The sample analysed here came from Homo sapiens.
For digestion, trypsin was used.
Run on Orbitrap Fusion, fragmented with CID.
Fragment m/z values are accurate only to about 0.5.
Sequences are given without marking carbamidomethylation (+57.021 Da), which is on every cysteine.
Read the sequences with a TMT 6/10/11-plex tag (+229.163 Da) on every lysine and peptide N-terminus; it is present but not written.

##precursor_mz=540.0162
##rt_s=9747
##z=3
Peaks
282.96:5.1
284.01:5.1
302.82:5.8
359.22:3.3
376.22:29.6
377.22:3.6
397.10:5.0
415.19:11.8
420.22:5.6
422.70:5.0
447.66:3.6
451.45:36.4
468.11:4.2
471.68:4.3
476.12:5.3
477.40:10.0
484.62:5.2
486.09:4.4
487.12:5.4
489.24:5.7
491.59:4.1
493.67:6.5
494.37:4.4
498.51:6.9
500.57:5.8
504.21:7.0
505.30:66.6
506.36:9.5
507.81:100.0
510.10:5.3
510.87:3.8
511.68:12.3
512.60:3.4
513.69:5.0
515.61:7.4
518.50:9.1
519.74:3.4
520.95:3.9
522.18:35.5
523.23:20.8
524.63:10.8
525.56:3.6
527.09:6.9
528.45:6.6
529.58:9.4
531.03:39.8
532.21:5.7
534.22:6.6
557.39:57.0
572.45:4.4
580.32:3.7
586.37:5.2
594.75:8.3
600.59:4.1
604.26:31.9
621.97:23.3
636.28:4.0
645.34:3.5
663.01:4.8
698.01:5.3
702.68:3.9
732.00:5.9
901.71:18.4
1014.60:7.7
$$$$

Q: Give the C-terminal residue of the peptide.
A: Lysine (K).

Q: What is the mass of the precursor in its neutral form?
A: Neutral mass = 3 × (m/z − 1.00728) = 1617.027 Da.

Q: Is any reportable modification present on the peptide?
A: No.

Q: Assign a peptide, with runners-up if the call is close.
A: FLLLQGLVEK
How sure: firm, 99%

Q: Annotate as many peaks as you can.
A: 376.22 [y(1)], 422.70 [b(5)++], 451.45 [b(6)++], 505.30 [y(2)], 506.36 [y(2) isotope], 507.81 [b(7)++], 557.39 [b(8)++], 604.26 [y(3)], 621.97 [b(9)++], 901.71 [b(6)], 1014.60 [b(7)]

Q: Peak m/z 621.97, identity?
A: That peak, m/z 621.97, is b(9)++: the first 9 residues (FLLLQGLVE), charge 2+.

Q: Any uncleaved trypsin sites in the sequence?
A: No missed cleavages.

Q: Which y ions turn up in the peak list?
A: y1, y2 and y3.